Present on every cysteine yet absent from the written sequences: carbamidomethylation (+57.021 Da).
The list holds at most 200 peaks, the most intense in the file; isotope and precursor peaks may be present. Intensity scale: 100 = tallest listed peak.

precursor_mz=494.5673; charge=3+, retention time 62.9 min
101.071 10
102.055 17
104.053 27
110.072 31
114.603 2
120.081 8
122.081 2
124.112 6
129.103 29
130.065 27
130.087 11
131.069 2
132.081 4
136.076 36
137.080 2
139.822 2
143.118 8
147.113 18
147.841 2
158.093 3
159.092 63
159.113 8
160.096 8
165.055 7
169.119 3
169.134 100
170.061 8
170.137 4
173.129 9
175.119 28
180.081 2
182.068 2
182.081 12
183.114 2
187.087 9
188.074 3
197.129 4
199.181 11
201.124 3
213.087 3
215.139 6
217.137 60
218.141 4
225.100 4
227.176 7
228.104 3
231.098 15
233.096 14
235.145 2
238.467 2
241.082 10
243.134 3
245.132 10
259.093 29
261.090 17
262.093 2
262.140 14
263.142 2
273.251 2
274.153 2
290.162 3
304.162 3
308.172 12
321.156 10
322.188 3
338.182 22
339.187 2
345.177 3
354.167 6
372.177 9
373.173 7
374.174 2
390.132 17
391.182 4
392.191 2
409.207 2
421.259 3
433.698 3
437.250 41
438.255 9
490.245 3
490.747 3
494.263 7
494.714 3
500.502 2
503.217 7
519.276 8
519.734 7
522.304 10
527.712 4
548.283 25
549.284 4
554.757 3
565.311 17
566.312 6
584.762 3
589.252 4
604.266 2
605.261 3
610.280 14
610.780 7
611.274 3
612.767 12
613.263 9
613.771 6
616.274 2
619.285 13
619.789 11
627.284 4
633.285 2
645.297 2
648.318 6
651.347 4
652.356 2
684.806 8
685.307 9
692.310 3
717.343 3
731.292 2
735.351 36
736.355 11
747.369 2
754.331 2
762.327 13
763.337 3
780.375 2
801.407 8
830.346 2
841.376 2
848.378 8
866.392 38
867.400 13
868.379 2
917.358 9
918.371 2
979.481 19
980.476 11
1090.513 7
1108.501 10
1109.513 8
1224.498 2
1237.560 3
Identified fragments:
* 147.113 = y1 +K
* 262.140 = y2 +N[Deamidated]
* 391.182 = y3 +E
* 519.276 = y4 +K
* 648.318 = y5 +E
* 735.351 = y6 +S
* 866.392 = y7 +M
* 433.698 = y7 2+
* 979.481 = y8 +I
* 490.245 = y8 2+
* 554.757 = y9 2+ +E
* 1237.560 = y10 +E
* 619.285 = y10 2+
* 684.806 = y11 2+ +M
* 245.132 = b2 +LM
* 503.217 = b4 +EE
* 129.103 = y1-H2O
* 130.087 = y1-NH3
* 373.173 = y3-H2O
* 187.087 = y3-H2O 2+
* 717.343 = y6-H2O
* 848.378 = y7-H2O
* 1090.513 = y9-H2O
* 610.280 = y10-H2O 2+
* 217.137 = a2
* 345.177 = SEK internal
* 354.167 = EEI-H2O internal
* 372.177 = EEI internal
* 374.174 = EIM internal
* 390.132 = MEE internal
* 102.055 = immonium E
* 104.053 = immonium M
* 218.141 = a2 iso1
* 263.142 = y2 iso1
* 610.780 = y10-H2O 2+ iso1
* 619.789 = y10 2+ iso1
* 685.307 = y11 2+ iso1
* 736.355 = y6 iso1
* 867.400 = y7 iso1
ID: LMEEIMSEKEN[Deamidated]K
Match probability: 99%
Formula: C61H104N14O24S2; Calculated mass: 1480.6789 Da; Cleavages seen: 11 of 11; Protein: Probable ATP-dependent RNA helicase DDX5 (DDX5, P17844); Measured neutral mass: 1480.680 Da; Stretches of unproven order: none

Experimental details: Sample species: Homo sapiens. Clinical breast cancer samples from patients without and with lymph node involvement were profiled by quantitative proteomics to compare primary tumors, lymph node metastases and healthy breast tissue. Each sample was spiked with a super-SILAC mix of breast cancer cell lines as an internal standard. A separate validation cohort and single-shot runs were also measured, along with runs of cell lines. Conditions of this sample: strain: MCF7; material: cell line. Digest: trypsin. Precursor fragmentation: HCD.